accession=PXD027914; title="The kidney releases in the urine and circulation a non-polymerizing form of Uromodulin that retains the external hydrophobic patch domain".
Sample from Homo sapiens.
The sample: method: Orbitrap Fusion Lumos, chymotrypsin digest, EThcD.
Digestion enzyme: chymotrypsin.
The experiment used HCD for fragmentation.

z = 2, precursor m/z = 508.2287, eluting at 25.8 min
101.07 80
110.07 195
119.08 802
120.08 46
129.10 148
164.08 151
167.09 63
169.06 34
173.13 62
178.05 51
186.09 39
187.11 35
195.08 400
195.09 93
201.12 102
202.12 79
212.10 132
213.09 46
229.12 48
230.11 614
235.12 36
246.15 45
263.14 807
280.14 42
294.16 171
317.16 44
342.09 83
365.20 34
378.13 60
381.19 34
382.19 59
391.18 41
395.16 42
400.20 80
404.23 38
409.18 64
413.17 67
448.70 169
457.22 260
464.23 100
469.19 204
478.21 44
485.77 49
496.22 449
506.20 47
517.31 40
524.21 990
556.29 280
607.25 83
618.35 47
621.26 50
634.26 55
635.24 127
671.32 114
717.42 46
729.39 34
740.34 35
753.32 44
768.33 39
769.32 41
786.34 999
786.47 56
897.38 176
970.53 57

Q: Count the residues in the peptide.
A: Number of residues: 9.

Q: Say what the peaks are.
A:
mz,ion
263.14,y2
400.20,y3
457.22,y4
556.29,y5
671.32,y6
786.34,y7
230.11,b2
753.32,b7
382.19,y3-H2O
768.33,y7-H2O
769.32,y7-NH3
897.38,y8-NH3
448.70,y8-H2O++
212.10,b2-H2O
213.09,b2-NH3
202.12,a2
167.09,GH-CO internal
195.09,GH internal
235.12,HP internal
294.16,VGH internal
409.18,DVGH internal
101.07,imm Q
110.07,imm H
120.08,imm F

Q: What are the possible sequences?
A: TQN(deam)DVGHPF (0.99)